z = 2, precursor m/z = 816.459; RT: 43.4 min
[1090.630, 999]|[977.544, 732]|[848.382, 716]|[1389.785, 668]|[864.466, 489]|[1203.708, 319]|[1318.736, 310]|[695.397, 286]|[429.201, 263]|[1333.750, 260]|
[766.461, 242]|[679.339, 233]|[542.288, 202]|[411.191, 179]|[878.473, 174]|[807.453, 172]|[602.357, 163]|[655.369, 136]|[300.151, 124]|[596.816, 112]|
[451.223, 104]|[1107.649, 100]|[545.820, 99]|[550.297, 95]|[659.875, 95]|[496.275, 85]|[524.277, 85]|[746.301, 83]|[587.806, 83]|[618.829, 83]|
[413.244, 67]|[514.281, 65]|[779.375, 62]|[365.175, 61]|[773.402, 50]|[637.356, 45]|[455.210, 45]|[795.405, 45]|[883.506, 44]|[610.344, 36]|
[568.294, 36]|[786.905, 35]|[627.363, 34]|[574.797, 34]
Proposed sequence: EIGELIAKAM(+15.99)EKVGK (prob. 0.90)
PTMs: oxidation on M10; Share of listed intensity explained: 54%; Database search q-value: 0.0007; Neutral mass: 1630.903 Da
Identified fragments: 300.151 -> b3; 411.191 -> b4-H2O; 413.244 -> internal-IGEL; 429.201 -> b4; 524.277 -> b5-H2O; 542.288 -> b5; 545.820 -> y10++; 602.357 -> y11++; 637.356 -> b6-H2O; 655.369 -> b6; 695.397 -> y13++; 807.453 -> precursor-H2O++; 977.544 -> y9; 1090.630 -> y10; 1203.708 -> y11; 1389.785 -> y13

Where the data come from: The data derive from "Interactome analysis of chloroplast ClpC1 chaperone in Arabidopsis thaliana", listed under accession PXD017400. The sample was sourced from Arabidopsis thaliana. Experimental condition: material: rosette leaf, StrepTactin affinity eluate. Proteolytic enzyme: trypsin. Analysis was carried out on Q Exactive.